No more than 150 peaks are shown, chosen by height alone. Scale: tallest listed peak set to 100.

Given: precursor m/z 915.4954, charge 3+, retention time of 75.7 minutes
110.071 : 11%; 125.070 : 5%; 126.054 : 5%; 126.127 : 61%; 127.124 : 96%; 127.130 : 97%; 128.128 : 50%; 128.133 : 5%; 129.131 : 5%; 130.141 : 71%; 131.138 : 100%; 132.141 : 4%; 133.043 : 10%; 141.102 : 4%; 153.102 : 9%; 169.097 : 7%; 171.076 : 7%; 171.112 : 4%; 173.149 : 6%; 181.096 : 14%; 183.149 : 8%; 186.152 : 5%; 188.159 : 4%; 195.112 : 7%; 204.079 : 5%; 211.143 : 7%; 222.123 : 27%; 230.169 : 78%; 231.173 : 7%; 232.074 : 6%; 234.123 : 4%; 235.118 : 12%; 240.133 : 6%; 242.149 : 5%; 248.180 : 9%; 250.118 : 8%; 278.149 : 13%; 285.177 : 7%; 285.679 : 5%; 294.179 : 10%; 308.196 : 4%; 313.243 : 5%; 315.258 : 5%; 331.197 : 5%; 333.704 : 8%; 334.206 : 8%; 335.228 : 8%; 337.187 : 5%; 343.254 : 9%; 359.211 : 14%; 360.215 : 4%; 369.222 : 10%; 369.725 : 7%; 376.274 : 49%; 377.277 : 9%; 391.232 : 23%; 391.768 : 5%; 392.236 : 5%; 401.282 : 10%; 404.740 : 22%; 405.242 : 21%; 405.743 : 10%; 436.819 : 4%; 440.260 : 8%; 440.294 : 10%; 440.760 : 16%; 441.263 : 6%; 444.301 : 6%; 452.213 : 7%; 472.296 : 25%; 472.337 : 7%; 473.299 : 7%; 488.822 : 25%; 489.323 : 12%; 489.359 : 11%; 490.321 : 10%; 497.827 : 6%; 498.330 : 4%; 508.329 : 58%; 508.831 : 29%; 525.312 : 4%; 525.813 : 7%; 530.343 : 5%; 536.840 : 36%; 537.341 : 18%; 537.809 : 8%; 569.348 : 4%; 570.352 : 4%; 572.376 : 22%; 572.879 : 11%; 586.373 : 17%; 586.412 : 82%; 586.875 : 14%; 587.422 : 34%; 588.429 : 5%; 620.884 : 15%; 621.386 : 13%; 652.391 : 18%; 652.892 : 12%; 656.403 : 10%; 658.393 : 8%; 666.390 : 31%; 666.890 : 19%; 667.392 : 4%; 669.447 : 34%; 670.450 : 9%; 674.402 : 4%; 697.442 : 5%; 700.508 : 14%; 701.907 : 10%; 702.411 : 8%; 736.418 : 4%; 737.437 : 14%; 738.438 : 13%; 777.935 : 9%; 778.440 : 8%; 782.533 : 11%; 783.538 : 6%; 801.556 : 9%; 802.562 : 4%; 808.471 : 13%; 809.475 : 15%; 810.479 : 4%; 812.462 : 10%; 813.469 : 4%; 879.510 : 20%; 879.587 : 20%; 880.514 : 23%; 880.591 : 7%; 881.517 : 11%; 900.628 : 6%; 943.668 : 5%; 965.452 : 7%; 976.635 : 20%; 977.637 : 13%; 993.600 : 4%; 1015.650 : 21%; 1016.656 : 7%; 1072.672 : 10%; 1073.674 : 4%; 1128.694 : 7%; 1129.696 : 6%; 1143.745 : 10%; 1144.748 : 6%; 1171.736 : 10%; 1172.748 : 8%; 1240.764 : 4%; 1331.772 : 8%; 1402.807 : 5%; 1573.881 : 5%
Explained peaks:
131.138 reporter ion
127.130 reporter ion
127.124 reporter ion
586.412 y_3
230.169 whole tag
130.141 reporter ion
126.127 reporter ion
508.329 b_5^2
128.128 reporter ion
376.274 y_1
536.840 b_6^2
669.447 y_4-H3PO4
666.390 b_8^2
508.831 b_5^2 isotope
488.822 y_7-H3PO4^2
880.514 y_5
1015.650 b_5
879.587 y_6-H3PO4
976.635 y_7-H3PO4
666.890 b_8^2 isotope
537.341 b_6^2 isotope
586.373 b_7^2
440.760 y_5^2
586.875 b_7^2 isotope
700.508 b_2
977.637 y_7-H3PO4 isotope
489.323 y_7-H3PO4^2 isotope
489.359 y_2
782.533 y_5-H3PO4
881.517 y_5 isotope
133.043 immonium C(cam)
1072.672 b_6
440.294 y_6-H3PO4^2
401.282 b_3^2
701.907 b_9^2
1143.745 a_7
1171.736 b_7
377.277 y_1 isotope
670.450 y_4-H3PO4 isotope
801.556 b_3
183.149 PL-CO internal
702.411 b_9^2 isotope
335.228 y_4-H3PO4^2
537.809 y_7^2
1172.748 b_7 isotope
1331.772 b_8
211.143 PL internal
195.112 PP internal
1016.656 b_5 isotope
880.591 y_6-H3PO4 isotope
231.173 whole tag isotope
441.263 y_5^2 isotope
783.538 y_5-H3PO4 isotope
232.074 C[+57.0215]A internal
900.628 b_4
1144.748 a_7 isotope
1402.807 b_9
129.131 reporter ion
128.133 reporter ion
204.079 C[+57.0215]A-CO internal
391.768 y_5-H3PO4^2
132.141 reporter ion isotope
802.562 b_3 isotope
1073.674 b_6 isotope
667.392 b_8^2 2nd isotope
308.196 PPL internal
736.418 b_10-H3PO4^2
ID: [+229.1629]-K[+229.1629]LTVN[+0.9840]GVC[+57.0215]AS[+79.9663]TPPLT[+79.9663]PIK[+229.1629]
How sure: 0.90
Modified residues: a TMT 6/10/11-plex tag on the N-terminus, a TMT 6/10/11-plex tag on K1, deamidation on N5, carbamidomethylation on C8, phosphorylation on S10, phosphorylation on T15 and a TMT 6/10/11-plex tag on K18 | Elemental formula: C108[13C]12H207N24[15N]3O38P2S | Backbone bonds with an ion: 13 of 17 | Source protein: ERBB receptor feedback inhibitor 1 (ERRFI1, Q9UJM3) | Stretches of unproven order: K1-L2, S10-T11, L14-T15

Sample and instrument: organism=Homo sapiens. The digestion used trypsin. Which instrument? Q Exactive.